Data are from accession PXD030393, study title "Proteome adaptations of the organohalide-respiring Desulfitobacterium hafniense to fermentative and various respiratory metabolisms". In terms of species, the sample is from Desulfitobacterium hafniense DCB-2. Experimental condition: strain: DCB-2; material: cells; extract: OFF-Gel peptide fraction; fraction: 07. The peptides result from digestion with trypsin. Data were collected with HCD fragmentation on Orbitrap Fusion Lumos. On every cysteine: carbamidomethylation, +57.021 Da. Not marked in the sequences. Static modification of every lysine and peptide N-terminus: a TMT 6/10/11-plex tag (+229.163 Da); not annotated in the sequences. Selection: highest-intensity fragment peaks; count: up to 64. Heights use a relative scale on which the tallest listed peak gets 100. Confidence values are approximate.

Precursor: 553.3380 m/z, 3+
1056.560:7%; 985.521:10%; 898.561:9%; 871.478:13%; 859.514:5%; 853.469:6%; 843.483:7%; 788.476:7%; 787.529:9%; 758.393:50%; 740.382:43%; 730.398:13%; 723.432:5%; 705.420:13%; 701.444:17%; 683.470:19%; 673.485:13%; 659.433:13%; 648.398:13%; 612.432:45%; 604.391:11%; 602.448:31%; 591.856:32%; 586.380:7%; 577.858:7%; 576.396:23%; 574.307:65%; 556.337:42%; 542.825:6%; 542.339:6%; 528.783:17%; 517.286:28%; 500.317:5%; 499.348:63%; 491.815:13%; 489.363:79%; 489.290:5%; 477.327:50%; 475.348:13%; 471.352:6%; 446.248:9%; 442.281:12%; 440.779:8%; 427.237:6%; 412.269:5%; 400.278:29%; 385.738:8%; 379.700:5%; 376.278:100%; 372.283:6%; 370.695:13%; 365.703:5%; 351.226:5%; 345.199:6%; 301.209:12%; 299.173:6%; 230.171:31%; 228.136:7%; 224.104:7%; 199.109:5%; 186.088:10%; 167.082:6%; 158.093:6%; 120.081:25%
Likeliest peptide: DTAGPSLNALIK - 99%
Mods: only the fixed ones
Calculated monoisotopic mass: 1656.9816 Da
Explained intensity: 49%
Bonds covered: 10 of 11
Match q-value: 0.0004
From protein: Putative K(+)-stimulated pyrophosphate-energized sodium pump (hppA, B8FXV7)
Taxon: Desulfitobacterium hafniense
Measured neutral mass: 1656.992 Da
Order not fixed by the main ion series: P5-S6
Annotated peaks: 376.278 = y1 | 489.363 = y2 | 574.307 = b4 | 758.393 = b6 | 740.382 = b6-H2O | 602.448 = y3 | 230.171 = cleaved tag | 517.286 = b3 | 730.398 = a6 | 871.478 = b7 | 673.485 = y4 | 648.398 = y11-H2O 2+ | 985.521 = b8 | 186.088 = internal NA | 446.248 = b2 | 787.529 = y5 | 1056.560 = b9 | 843.483 = a7 | 228.136 = internal LN | 158.093 = internal NA-CO | 471.352 = y2-H2O | 853.469 = b7-H2O | 345.199 = b1 | 299.173 = internal LNA | 489.290 = a3
Likely also present: AVVLATGGFGANAEM(ox)VTK [z=4] - 400.278 = b2 | 477.327 = y2 | 499.348 = b3 | 576.396 = y3 | 612.432 = b4 | 683.470 = b5 | 723.432 = y4 | 898.561 = b8